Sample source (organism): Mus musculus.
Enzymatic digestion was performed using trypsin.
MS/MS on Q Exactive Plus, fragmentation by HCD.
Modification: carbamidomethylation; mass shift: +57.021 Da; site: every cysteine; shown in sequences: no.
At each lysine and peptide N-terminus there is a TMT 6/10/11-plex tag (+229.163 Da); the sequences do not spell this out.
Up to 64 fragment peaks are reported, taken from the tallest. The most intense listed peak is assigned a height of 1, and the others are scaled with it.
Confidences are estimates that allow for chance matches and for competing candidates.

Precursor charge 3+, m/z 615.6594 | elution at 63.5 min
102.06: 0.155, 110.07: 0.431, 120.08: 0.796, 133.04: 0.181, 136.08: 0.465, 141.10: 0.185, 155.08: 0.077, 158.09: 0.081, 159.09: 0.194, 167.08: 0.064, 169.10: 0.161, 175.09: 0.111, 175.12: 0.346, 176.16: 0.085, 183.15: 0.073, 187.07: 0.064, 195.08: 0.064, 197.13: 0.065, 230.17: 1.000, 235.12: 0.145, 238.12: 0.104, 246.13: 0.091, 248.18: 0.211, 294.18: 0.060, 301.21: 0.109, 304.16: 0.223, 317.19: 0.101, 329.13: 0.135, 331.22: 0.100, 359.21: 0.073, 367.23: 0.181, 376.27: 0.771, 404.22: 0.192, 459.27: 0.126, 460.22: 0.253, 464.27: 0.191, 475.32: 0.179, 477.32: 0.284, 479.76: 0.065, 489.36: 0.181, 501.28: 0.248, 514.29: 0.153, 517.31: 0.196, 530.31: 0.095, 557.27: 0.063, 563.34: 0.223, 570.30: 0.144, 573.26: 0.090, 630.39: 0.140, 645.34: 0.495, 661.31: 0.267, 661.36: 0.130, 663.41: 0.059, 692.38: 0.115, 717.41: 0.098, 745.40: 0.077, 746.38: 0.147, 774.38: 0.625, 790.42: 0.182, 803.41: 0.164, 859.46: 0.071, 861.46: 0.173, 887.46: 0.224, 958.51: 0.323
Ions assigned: 175.12 [y1]; 317.19 [y3]; 404.22 [y4]; 517.31 [y5]; 630.39 [y6]; 790.42 [y7]; 861.46 [y8]; 958.51 [y9]; 479.76 [y9^2+]; 331.22 [b1]; 459.27 [b2]; 530.31 [b3]; 645.34 [b4]; 774.38 [b5]; 887.46 [b6]; 158.09 [y1-17]; 746.38 [a5]; 329.13 [internal-PAC]; 102.06 [imm E]; 133.04 [imm C(cam)]; 230.17 [intact tag]
Sequence: TQADELPACLLSAAR (prob. 0.99)
Mods: only the fixed ones; Explained intensity: 39%; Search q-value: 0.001; Protein match: Serine/threonine-protein kinase A-Raf (Araf, P04627); Location: 587-601; Taxon: Mus musculus; Precursor neutral mass: 1843.956 Da; Stretches of unproven order: none